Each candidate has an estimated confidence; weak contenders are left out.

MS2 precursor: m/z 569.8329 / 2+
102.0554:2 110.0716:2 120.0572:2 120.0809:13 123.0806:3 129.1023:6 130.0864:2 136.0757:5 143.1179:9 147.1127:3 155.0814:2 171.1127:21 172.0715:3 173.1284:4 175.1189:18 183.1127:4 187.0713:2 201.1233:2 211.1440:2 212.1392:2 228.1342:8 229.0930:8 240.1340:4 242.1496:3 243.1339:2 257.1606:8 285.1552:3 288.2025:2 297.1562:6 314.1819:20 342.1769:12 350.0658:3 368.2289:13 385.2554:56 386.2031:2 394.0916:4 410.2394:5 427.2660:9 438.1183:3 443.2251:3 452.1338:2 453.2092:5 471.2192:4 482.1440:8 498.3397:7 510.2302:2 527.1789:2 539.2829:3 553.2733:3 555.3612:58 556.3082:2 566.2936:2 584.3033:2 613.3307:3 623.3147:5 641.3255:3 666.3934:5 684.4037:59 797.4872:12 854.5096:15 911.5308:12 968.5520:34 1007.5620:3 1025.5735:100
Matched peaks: y1 +R = 175.1189, y2 +L = 288.2025, y3 +P = 385.2554, y4 +I = 498.3397, y5 +G = 555.3612, y6 +E = 684.4037, y7 +L = 797.4872, y8 +G = 854.5096, y9 +G = 911.5308, y10 +G = 968.5520, y11 +G = 1025.5735, b2 +IG = 171.1127, b3 +G = 228.1342, b4 +G = 285.1552, b5 +G = 342.1769, b7 +LE = 584.3033, b8 +G = 641.3255, y3-NH3 = 368.2289, y6-H2O = 666.3934, y11-H2O = 1007.5620, b7-H2O = 566.2936, b8-H2O = 623.3147, a2 = 143.1179, a4 = 257.1606, a5 = 314.1819, a7 = 556.3082, a8 = 613.3307, int GGG = 172.0715, int EG = 187.0713, int IP = 211.1440, int GGGG = 229.0930, int LE = 243.1339, immonium E = 102.0554
Rank 1: IGGGGLEGIPLR
Chance of being right: 99%
Calculated mass: 1137.6506 Da
Mass error: +0.6 ppm
Explained intensity: 81%
Precursor neutral mass: 1137.651 Da
Order not fixed by the main ion series: none

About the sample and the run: Sample organism: Nicotiana benthamiana. The sample was digested using trypsin. Processing: isotope clusters collapsed and converted to charge 1; other peaks left as measured.